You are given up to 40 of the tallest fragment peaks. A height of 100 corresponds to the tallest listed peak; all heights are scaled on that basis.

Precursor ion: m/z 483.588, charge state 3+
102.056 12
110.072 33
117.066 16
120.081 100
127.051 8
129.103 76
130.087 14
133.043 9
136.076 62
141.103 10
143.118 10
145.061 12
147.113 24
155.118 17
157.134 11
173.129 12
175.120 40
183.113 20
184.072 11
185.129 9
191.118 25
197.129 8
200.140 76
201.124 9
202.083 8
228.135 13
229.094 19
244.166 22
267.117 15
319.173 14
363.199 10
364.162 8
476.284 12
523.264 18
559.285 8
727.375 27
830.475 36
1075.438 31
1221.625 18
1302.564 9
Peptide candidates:
* NLGGNYPEKLSTR (0.90)
Bond coverage: 5 of 12
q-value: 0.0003
Source protein: E3 ubiquitin-protein ligase RBBP6 (Rbbp6, P97868)
Peak annotations:
102.056 12 imm E
110.072 33 ?
117.066 16 ?
120.081 100 ?
127.051 8 ?
129.103 76 ?
130.087 14 ?
133.043 9 ?
136.076 62 imm Y
141.103 10 ?
143.118 10 ?
145.061 12 ?
147.113 24 ?
155.118 17 ?
157.134 11 ?
173.129 12 ?
175.120 40 y1
183.113 20 ?
184.072 11 ?
185.129 9 ?
191.118 25 ?
197.129 8 ?
200.140 76 a2
201.124 9 ?
202.083 8 ?
228.135 13 b2
229.094 19 GGN internal
244.166 22 ?
267.117 15 ?
319.173 14 ?
363.199 10 y3
364.162 8 ?
476.284 12 y4
523.264 18 ?
559.285 8 ?
727.375 27 ?
830.475 36 y7
1075.438 31 ?
1221.625 18 y11
1302.564 9 ?

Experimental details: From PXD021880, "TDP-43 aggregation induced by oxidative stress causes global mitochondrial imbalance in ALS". The sample was prepared from Mus musculus. Proteolytic enzyme: trypsin. MS used: Q Exactive HF. Fragments with a clear isotope pattern were recalculated as singly charged ions.